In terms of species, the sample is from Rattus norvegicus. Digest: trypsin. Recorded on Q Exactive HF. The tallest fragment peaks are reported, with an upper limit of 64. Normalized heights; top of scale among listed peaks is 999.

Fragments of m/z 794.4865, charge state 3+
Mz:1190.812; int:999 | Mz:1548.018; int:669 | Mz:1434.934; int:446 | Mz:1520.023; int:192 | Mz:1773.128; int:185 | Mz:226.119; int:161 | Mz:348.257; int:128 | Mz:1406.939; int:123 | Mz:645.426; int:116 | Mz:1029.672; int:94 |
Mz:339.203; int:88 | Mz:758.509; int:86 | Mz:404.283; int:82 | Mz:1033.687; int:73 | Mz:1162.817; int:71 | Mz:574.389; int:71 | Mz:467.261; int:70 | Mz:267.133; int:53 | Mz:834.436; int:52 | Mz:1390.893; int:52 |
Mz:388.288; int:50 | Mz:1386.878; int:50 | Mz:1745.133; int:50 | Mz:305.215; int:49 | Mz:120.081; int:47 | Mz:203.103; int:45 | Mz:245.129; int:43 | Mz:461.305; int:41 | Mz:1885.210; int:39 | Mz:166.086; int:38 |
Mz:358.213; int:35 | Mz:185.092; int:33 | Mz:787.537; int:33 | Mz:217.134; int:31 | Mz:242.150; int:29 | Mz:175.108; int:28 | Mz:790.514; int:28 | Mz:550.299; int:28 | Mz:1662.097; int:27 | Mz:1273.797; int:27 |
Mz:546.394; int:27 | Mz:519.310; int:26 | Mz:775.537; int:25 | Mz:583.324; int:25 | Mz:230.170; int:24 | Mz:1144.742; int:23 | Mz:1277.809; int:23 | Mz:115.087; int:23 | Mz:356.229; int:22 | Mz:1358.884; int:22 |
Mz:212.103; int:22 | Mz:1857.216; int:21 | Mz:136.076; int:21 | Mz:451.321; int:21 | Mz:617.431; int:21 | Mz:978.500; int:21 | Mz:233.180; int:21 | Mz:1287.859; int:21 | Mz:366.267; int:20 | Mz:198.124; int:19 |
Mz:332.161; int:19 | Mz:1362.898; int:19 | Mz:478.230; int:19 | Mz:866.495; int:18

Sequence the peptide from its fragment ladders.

The precursor at m/z 794.4865, charge 3+, has a neutral mass of 2380.438 Da.

y ladder, read from the C-terminal end, beginning with water plus a proton (19.018):
y1 166.086: +147.068 = F
y2 267.133: +101.047 = T
y? 834.436: +567.303 = unidentified residues
Gap between the last y ion and the whole peptide (MH+): 1547.01 = unidentified residues

b ladder (N-terminus first), start = proton (1.007):
b1 404.283: +403.276 = V with the terminal +304.21
b2 461.305: +57.022 = G
b3 574.389: +113.084 = L/I
b4 645.426: +71.037 = A
b5 758.509: +113.083 = L/I
b6 1190.812: +432.303 = K(+304.21)
b7 1287.859: +97.047 = P
b8 1434.934: +147.075 = F
b9 1548.018: +113.084 = L/I
b11 1773.128: +225.110 = tentatively P + Q, order unknown

The complement of y 267.133 lies 342.19 from b 1773.128: tentatively R + W, order unknown

Reading, N- to C-terminus: (tmtpro)-VGLALK(tmtpro)PFL<gap 225.110><gap 342.19>TF (unresolved stretches are given as masses). L is written for L/I.

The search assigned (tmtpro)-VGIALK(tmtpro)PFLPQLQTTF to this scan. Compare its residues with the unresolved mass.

PQ accounts for the 225.110 gap (calc. 225.111).
LQT accounts for the 342.19 gap (calc. 342.190).
The whole peptide comes to 2380.438 Da, against 2380.438 measured.

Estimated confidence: confident, 99%
Assigned peaks: {"120.081": "immonium F", "166.086": "y1", "175.108": "int(TT-28)", "185.092": "int(TT-18)", "198.124": "int(PQ-28)", "203.103": "int(TT)", "217.134": "int(PF-28)", "226.119": "int(PQ)", "242.150": "int(QL)", "245.129": "int(PF)", "267.133": "y2", "305.215": "tag ion", "339.203": "int(LPQ)", "358.213": "int(PFL)", "404.283": "b1", "461.305": "b2", "467.261": "int(PQLQ)", "478.230": "y4-18", "546.394": "a3", "574.389": "b3", "583.324": "int(PFLPQ)", "617.431": "a4", "645.426": "b4", "758.509": "b5", "790.514": "int(LK(tmtpro)PF)", "834.436": "y7", "1162.817": "a6", "1190.812": "b6", "1287.859": "b7", "1406.939": "a8", "1434.934": "b8", "1520.023": "a9", "1548.018": "b9", "1745.133": "a11", "1773.128": "b11"}